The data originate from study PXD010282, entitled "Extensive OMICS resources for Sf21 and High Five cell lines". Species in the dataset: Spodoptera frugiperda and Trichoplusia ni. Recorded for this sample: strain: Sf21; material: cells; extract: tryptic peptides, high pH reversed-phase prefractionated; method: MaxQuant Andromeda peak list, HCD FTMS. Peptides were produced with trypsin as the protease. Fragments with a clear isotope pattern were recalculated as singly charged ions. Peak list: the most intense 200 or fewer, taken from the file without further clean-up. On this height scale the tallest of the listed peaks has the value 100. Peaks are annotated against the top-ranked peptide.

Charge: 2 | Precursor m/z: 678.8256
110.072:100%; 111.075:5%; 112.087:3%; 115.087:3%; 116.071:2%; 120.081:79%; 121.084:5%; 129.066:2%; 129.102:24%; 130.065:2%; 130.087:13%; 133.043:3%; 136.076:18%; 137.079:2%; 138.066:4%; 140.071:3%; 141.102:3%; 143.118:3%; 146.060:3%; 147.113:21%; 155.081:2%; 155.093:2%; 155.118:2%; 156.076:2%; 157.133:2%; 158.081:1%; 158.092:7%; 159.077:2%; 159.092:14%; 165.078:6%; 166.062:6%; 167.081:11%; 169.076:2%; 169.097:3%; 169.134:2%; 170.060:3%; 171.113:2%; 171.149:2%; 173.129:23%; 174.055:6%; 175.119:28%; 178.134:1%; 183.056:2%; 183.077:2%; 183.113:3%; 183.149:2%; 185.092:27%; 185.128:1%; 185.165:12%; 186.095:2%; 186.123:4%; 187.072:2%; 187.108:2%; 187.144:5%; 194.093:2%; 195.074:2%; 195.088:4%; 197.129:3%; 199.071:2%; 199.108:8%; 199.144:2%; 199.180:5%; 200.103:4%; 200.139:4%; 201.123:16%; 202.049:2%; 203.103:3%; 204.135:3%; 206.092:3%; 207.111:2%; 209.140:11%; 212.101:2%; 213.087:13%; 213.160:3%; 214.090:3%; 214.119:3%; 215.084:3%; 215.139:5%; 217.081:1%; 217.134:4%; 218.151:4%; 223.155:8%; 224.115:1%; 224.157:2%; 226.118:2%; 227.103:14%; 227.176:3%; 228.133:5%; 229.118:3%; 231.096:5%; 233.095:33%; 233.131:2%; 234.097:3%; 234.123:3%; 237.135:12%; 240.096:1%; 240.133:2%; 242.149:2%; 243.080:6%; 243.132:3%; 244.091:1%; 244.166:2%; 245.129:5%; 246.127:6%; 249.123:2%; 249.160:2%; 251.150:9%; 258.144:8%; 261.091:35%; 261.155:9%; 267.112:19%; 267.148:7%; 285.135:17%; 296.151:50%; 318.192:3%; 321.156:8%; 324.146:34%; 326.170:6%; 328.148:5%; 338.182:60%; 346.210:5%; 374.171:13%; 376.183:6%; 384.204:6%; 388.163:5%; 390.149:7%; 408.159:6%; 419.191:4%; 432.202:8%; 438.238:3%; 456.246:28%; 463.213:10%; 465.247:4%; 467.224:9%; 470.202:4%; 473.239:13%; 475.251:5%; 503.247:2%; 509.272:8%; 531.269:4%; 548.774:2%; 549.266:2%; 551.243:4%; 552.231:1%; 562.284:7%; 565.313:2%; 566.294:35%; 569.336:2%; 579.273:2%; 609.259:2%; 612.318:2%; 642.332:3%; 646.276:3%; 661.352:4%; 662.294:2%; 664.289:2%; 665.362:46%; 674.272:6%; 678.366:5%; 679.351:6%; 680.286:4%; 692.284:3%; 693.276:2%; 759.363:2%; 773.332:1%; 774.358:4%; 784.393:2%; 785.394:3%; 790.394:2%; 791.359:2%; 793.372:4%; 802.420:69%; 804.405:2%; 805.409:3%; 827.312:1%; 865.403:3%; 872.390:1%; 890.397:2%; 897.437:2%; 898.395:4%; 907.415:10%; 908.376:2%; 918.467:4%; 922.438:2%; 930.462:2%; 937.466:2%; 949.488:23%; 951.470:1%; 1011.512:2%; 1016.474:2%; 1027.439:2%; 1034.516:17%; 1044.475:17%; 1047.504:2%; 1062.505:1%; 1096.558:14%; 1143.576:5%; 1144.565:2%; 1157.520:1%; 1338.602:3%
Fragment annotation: 175.12 (y1 +R), 338.18 (y2 +Y), 467.22 (y3 +E), 566.29 (y4 +V), 665.36 (y5 +V), 802.42 (y6 +H), 949.49 (y7 +F), 475.25 (y7 2+), 1096.56 (y8 +F), 261.09 (b2 +EM), 408.16 (b3 +F), 692.28 (b5 +FH), 791.36 (b6 +V), 158.09 (y1-NH3), 321.16 (y2-NH3), 549.27 (y4-NH3), 785.39 (y6-NH3), 243.08 (b2-H2O), 390.15 (b3-H2O), 674.27 (b5-H2O), 233.10 (a2), 664.29 (a5), 171.15 (VV-CO internal), 199.14 (VV internal), 201.12 (VE-CO internal), 209.14 (HV-CO internal), 229.12 (VE internal), 237.14 (HV internal), 285.14 (FH internal), 384.20 (FHV internal), 432.20 (FFH internal), 465.25 (HVVE internal), 531.27 (FFHV internal), 110.07 (immonium H), 112.09 (immonium R-NH3), 120.08 (immonium F), 136.08 (immonium Y), 111.08 (immonium H 13C), 121.08 (immonium F 13C), 137.08 (immonium Y 13C), 234.10 (a2 13C)
Candidate: EMFFHVVEYR
Confidence: 99%
Other possibilities: none in contention
Modified residues: none; Chemical formula: C64H89N15O16S; Theoretical neutral mass: 1355.6332 Da; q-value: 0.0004